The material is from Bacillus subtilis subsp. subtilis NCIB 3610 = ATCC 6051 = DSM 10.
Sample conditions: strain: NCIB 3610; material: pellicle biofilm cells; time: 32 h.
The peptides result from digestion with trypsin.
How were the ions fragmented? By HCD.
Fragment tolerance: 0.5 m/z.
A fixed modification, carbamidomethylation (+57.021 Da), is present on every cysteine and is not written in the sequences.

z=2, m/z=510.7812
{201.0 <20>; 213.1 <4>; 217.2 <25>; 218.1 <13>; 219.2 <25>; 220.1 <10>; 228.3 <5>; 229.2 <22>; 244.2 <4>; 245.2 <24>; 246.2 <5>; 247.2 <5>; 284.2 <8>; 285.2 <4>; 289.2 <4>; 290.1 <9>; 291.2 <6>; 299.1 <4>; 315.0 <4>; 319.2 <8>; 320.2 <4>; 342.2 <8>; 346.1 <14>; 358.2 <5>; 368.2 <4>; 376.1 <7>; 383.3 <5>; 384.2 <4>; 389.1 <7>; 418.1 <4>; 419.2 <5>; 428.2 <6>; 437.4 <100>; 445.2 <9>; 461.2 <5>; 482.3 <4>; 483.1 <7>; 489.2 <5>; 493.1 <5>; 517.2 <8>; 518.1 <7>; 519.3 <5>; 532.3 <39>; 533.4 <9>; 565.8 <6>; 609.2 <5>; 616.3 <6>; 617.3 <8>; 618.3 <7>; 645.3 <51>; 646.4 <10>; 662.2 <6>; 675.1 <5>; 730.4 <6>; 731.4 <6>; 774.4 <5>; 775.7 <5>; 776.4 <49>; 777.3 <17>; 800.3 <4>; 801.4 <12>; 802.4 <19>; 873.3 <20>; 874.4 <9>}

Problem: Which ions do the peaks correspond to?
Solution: 289.2 [y3 +AAK], 346.1 [y4 +G], 445.2 [y5 +V], 532.3 [y6 +S], 645.3 [y7 +I], 776.4 [y8 +M], 873.3 [y9 +P], 437.4 [y9^2], 245.2 [b2 +FP], 376.1 [b3 +M], 489.2 [b4 +I], 201.0 [y2-NH3], 217.2 [a2], 461.2 [a4], 533.4 [y6+i], 646.4 [y7+i], 777.3 [y8+i]

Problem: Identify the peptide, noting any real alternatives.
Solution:
1. FPMISVGAAK (prob. 99%)

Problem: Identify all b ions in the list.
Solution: b2, b3 and b4.

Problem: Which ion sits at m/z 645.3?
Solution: m/z 645.3 is y7: the last 7 residues (ISVGAAK), charge 1+.

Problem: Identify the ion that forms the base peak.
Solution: m/z 437.4 is identified as y9^2, representing the last 9 residues (PMISVGAAK), charge 2+.